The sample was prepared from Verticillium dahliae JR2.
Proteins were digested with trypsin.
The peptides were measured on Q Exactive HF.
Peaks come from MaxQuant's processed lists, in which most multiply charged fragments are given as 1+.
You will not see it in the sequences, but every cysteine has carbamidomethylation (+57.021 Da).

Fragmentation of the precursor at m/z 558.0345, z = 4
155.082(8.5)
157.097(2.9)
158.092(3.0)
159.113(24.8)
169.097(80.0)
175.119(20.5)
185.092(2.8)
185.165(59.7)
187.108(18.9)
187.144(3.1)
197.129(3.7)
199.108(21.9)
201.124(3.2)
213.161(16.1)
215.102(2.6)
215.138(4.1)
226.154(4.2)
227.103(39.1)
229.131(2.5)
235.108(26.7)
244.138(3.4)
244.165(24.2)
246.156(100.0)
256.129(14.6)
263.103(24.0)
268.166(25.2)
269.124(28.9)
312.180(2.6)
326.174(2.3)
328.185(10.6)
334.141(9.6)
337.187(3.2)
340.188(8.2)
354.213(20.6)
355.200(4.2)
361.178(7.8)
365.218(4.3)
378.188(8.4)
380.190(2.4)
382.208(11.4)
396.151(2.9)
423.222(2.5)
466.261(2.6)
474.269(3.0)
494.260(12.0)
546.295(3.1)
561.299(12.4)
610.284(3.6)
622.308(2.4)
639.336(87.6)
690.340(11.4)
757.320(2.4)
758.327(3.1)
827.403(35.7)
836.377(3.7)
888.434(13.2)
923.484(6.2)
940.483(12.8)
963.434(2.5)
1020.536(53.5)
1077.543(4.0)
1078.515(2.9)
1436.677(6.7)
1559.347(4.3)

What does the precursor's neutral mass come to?
The value is 2228.109 Da, the product of (m/z − 1.00728) and 4.

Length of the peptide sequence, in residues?
A total of 20 residues.

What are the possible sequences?
VSPAVPELTEEHIHESIDAR (very strong, 99%)

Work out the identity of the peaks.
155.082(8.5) [none]
157.097(2.9) [none]
158.092(3.0) [y1-NH3]
159.113(24.8) [a2]
169.097(80.0) [b2-H2O]
175.119(20.5) [y1]
185.092(2.8) [none]
185.165(59.7) [none]
187.108(18.9) [b2]
187.144(3.1) [none]
197.129(3.7) [none]
199.108(21.9) [none]
201.124(3.2) [none]
213.161(16.1) [none]
215.102(2.6) [none]
215.138(4.1) [none]
226.154(4.2) [none]
227.103(39.1) [none]
229.131(2.5) [y2-NH3]
235.108(26.7) [none]
244.138(3.4) [none]
244.165(24.2) [none]
246.156(100.0) [y2]
256.129(14.6) [int SPA]
263.103(24.0) [none]
268.166(25.2) [int PAV]
269.124(28.9) [none]
312.180(2.6) [none]
326.174(2.3) [none]
328.185(10.6) [none]
334.141(9.6) [none]
337.187(3.2) [b4-H2O]
340.188(8.2) [int PEL]
354.213(20.6) [none]
355.200(4.2) [b4]
361.178(7.8) [y3]
365.218(4.3) [int PAVP]
378.188(8.4) [none]
380.190(2.4) [int EHI]
382.208(11.4) [none]
396.151(2.9) [int EEH]
423.222(2.5) [none]
466.261(2.6) [none]
474.269(3.0) [y4]
494.260(12.0) [int PAVPE]
546.295(3.1) [none]
561.299(12.4) [y5]
610.284(3.6) [none]
622.308(2.4) [none]
639.336(87.6) [none]
690.340(11.4) [y6]
757.320(2.4) [none]
758.327(3.1) [none]
827.403(35.7) [y7]
836.377(3.7) [none]
888.434(13.2) [y15 2+]
923.484(6.2) [none]
940.483(12.8) [y8]
963.434(2.5) [none]
1020.536(53.5) [none]
1077.543(4.0) [y9]
1078.515(2.9) [none]
1436.677(6.7) [y12]
1559.347(4.3) [none]

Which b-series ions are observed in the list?
b2 and b4.